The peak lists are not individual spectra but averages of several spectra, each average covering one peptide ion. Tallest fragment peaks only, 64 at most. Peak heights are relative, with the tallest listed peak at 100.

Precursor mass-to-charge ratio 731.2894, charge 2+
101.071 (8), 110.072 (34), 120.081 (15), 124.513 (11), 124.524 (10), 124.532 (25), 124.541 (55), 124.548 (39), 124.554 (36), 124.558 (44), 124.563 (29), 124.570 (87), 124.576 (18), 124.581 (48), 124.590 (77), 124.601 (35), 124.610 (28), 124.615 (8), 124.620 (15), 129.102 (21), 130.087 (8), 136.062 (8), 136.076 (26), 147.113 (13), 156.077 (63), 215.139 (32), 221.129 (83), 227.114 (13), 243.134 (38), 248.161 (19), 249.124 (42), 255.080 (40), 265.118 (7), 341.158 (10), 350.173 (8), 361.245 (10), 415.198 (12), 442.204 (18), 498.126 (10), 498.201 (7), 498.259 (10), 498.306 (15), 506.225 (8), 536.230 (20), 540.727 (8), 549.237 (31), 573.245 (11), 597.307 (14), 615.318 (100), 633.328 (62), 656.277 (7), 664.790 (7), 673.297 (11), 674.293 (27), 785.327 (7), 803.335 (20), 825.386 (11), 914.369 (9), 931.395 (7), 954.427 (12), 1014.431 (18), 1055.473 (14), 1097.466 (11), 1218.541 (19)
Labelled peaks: imm(Q) (101.071), imm(H) (110.072), imm(F) (120.081), y1 (156.077), a2 (221.129), y2 (227.114), b2 (249.124), y3 (341.158), b3 (350.173), y4 (442.204), y5 (573.245), y6-H2O (656.277), y6 (674.293), y7-H2O (785.327), y7 (803.335), y8-NH3 (914.369), y8 (931.395), y9-H3PO4 (1014.431)
Interpretation: TFTT[+79.9663]QETMTNAH
Chance of being right: 95%
Alternatives: none
Formula: C57H89N16O25PS; Calculated monoisotopic mass: 1460.5643 Da; Share of listed intensity explained: 25%; Taxon: Escherichia coli; Order taken from the database: T1-F2

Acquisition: Sample from Escherichia coli. Ion dissociation was performed by HCD.